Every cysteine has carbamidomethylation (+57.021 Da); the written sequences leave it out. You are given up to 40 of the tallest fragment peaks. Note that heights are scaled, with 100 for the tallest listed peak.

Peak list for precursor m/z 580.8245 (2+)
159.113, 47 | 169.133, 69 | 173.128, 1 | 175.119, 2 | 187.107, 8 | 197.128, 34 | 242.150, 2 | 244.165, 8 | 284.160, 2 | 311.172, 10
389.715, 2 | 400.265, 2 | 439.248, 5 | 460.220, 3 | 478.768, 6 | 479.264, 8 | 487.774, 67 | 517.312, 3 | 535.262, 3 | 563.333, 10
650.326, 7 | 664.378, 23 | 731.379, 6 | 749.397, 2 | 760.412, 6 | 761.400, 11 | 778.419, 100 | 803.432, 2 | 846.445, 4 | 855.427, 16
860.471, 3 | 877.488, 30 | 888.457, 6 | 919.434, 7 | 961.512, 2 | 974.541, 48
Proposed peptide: SVPVNTYRPK, confident
Modifications: none
Molecular formula: C52H85N15O15
Monoisotopic mass: 1159.6350 Da
Precursor mass error: -0.4 ppm
Neutral mass: 1159.634 Da
Order not fixed by the main ion series: S1-V2, P9-K10
Fragment ions:
* 778.42 = y6
* 169.13 = VP-CO internal
* 487.77 = y8++
* 974.54 = y8
* 159.11 = a2
* 197.13 = VP internal
* 877.49 = y7
* 664.38 = y5
* 761.40 = y6-NH3
* 311.17 = PVN internal
* 563.33 = y4
* 187.11 = b2
* 244.17 = y2
* 479.26 = b5-H2O
* 731.38 = PVNTYR internal
* 478.77 = y8-H2O++
* 760.41 = y6-H2O
* 439.25 = y7++
* 535.26 = NTYR internal
* 389.72 = y6++
* 400.27 = y3
* 284.16 = b3

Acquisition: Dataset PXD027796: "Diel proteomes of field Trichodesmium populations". Recorded for this sample: organism: Trichodesmium; material: colonies of mixed morphology; setting: open ocean surface, subtropical Atlantic; extract: SDS protein extract, tryptic digest. Digestion protease: trypsin. Data acquired on Q Exactive HF.